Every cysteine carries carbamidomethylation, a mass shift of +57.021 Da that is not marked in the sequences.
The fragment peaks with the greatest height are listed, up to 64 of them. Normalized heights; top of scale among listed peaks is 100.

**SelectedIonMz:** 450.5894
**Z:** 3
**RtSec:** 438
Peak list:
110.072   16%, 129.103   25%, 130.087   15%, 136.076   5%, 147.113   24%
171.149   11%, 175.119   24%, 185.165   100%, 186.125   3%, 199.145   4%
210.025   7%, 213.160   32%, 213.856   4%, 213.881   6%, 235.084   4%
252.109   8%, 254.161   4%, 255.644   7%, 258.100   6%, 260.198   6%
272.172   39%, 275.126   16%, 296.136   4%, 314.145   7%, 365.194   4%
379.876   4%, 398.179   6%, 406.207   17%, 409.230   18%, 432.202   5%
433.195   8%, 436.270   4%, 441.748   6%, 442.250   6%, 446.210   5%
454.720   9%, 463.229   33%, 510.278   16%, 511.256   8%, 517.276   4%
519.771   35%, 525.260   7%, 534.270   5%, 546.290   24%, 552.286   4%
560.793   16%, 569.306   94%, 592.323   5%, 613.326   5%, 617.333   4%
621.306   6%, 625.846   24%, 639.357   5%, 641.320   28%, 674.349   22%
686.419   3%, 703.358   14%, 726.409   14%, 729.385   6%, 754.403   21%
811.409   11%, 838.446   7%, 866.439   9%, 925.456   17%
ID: VIVINHQHHPR (99%)
Modified residues: none
Share of listed intensity explained: 63%
Bonds covered: 10 of 10
Protein match: Grass carp reovirus (GCRV)-induced gene 2l (gig2l, A0AC58IB34)
Residues the ladder does not order: none
Ions assigned: 175.119 [y1], 272.172 [y2], 409.230 [y3], 546.290 [y4], 674.349 [y5], 811.409 [y6], 406.207 [y6^2], 925.456 [y7], 463.229 [y7^2], 519.771 [y8^2], 569.306 [y9^2], 379.876 [y9^3], 625.846 [y10^2], 213.160 [b2], 254.161 [y2-H2O], 454.720 [y7-NH3^2], 511.256 [y8-NH3^2], 560.793 [y9-NH3^2], 617.333 [y10-NH3^2], 185.165 [a2], 252.109 [internal-NH], 275.126 [internal-HH], 365.194 [internal-INH], 110.072 [immonium H]

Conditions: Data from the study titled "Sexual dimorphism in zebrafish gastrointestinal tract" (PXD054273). Material from Danio rerio was analysed. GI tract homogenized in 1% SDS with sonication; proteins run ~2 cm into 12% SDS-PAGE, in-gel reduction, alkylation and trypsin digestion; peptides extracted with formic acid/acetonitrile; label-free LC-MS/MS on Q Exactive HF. Experimental condition: material: gastrointestinal tract. Digestion protease: trypsin. Instrument: Q Exactive HF; fragmentation: HCD.